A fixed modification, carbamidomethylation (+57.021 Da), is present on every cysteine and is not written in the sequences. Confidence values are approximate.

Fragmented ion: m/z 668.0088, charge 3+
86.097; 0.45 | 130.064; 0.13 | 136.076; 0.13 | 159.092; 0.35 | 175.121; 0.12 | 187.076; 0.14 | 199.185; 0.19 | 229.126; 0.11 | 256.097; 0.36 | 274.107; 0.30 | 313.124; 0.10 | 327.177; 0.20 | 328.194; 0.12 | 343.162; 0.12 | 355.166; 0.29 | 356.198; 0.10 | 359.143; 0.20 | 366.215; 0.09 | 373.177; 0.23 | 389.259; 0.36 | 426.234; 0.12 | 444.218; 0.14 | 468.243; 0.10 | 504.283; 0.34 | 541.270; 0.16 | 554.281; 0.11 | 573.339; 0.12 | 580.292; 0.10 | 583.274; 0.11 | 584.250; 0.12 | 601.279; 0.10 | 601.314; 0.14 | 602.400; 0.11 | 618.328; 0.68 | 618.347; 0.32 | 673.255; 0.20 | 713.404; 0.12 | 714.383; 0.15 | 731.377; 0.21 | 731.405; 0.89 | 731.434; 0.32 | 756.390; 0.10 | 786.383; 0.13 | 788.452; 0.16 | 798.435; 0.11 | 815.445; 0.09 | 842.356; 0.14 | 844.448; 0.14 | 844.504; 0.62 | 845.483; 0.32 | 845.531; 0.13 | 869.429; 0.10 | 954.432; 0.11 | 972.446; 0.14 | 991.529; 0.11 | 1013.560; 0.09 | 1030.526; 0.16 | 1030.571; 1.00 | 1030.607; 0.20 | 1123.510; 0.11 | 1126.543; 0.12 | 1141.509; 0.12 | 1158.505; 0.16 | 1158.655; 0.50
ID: GDTVIDGWQWLINDTLR [very high, 99%]
Modified residues: none
Mass error: +4.5 ppm
Protein: Tubulin-specific chaperone D (TBCD, Q9BTW9)
Neutral mass: 2001.005 Da
Stretches of unproven order: G1-T3, I5-D6, G7-W8, T15-L16
What each peak is: immonium L/I 86.097, immonium W 159.092, y1 175.121, b3-H2O 256.097, b3 274.107, IND internal 343.162, b4-H2O 355.166, y6++ 366.215, b4 373.177, y3 389.259, b5-H2O 468.243, y4 504.283, b6-H2O 583.274, b6 601.279, y5 618.328, y6-H2O 713.404, y6-NH3 714.383, y6 731.405, y13++ 815.445, y7 844.504, b9-H2O 954.432, b9 972.446, y8-NH3 1013.560, y8 1030.571, b10-NH3 1141.509, b10 1158.505, y9 1158.655

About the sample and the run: The biological source of the sample is Homo sapiens. Deep one-shot shotgun proteome profiling of an adult human dermal fibroblast cell line using a two-meter monolithic silica C18 capillary column without prefractionation. Triplicate measurements were merged to build a customised protein database for a project on iPS cells. Digestion protease: trypsin. Run on TripleTOF 5600.